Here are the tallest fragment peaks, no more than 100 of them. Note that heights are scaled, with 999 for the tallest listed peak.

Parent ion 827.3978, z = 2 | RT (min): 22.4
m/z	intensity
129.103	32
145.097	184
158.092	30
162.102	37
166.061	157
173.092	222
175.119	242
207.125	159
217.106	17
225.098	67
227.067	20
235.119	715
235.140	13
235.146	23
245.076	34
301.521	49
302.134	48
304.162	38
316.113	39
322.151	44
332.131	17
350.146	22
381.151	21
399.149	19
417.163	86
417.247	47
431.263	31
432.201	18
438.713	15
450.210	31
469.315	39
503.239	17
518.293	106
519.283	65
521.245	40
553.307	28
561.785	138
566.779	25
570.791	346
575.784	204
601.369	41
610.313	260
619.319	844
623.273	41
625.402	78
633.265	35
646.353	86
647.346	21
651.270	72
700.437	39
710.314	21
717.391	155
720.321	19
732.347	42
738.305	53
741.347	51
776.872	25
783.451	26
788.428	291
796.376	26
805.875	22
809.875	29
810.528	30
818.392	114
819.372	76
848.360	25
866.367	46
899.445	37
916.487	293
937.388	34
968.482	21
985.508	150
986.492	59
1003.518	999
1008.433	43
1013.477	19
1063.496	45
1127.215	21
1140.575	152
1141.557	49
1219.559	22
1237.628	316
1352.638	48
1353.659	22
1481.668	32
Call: TAEDPHSQAAQTLER
Probability correct: 0.99
Mods: none; Formula: C67H108N22O27; Theoretical neutral mass: 1652.7754 Da; Precursor error: +3.4 ppm; Backbone bonds with an ion: 14 of 14; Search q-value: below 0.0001; Observed mass: 1652.781 Da
Interpreted peaks: 145.097 -> a(2)+; 158.092 -> y(1)-NH3+; 173.092 -> b(2)+; 175.119 -> y(1)+; 207.125 -> int. PH-CO; 225.098 -> int. HS; 227.067 -> int. ED-H2O; 235.119 -> int. PH; 245.076 -> int. ED; 302.134 -> b(3)+; 304.162 -> y(2)+; 316.113 -> int. AED; 322.151 -> int. PHS; 350.146 -> int. DPH; 399.149 -> b(4)-H2O+; 417.163 -> b(4)+; 417.247 -> y(3)+; 450.210 -> int. PHSQ; 518.293 -> y(4)+; 521.245 -> int. PHSQA; 561.785 -> y(10)-H2O++; 570.791 -> y(10)++; 610.313 -> y(11)-H2O++; 619.319 -> y(11)++; 633.265 -> b(6)-H2O+; 646.353 -> y(5)+; 651.270 -> b(6)+; 710.314 -> a(7)+; 717.391 -> y(6)+; 732.347 -> y(13)-H2O++; 738.305 -> b(7)+; 741.347 -> y(13)++; 776.872 -> y(14)++; 788.428 -> y(7)+; 818.392 -> p-H2O++; 848.360 -> b(8)-H2O+; 866.367 -> b(8)+; 916.487 -> y(8)+; 985.508 -> y(9)-H2O+; 986.492 -> y(9)-NH3+; 1003.518 -> y(9)+; 1008.433 -> b(10)+; 1140.575 -> y(10)+; 1237.628 -> y(11)+

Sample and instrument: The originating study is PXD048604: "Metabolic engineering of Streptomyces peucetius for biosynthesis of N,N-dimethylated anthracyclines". Biological source: Streptomyces peucetius subsp. caesius. Protein cleavage by trypsin. Instrument used: Q Exactive HF. Fragmentation used: HCD.